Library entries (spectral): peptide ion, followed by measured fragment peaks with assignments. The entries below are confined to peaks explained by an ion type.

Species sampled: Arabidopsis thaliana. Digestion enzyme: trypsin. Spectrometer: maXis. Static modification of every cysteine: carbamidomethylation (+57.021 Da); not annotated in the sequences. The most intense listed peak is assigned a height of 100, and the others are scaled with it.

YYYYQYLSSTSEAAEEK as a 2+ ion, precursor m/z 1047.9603
```text
327.134 Th, 24.8 "b2"
405.198 Th, 15.1 "y3"
490.197 Th, 72.0 "b3"
618.250 Th, 14.0 "YYYQ internal"
781.319 Th, 17.2 "b5"
864.391 Th, 24.8 "y8"
884.897 Th, 14.9 "y15 2+"
944.379 Th, 15.9 "b6"
951.423 Th, 51.6 "y9"
1038.454 Th, 100.0 "y10"
1057.464 Th, 34.1 "b7"
1151.542 Th, 32.5 "y11"
1314.602 Th, 57.1 "y12"
1605.735 Th, 14.5 "y14"
```
Certainty: almost certain, 99%

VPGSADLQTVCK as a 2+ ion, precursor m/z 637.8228
```text
307.142 Th, 39.3 "y2"
406.205 Th, 35.7 "y3"
428.179 Th, 34.0 "PGSAD internal"
507.255 Th, 33.1 "y4"
588.284 Th, 31.4 "y11 2+"
640.333 Th, 97.5 "b7"
748.408 Th, 25.4 "y6"
863.443 Th, 25.2 "y7"
1078.525 Th, 100.0 "y10"
```
Certainty: almost certain, 99%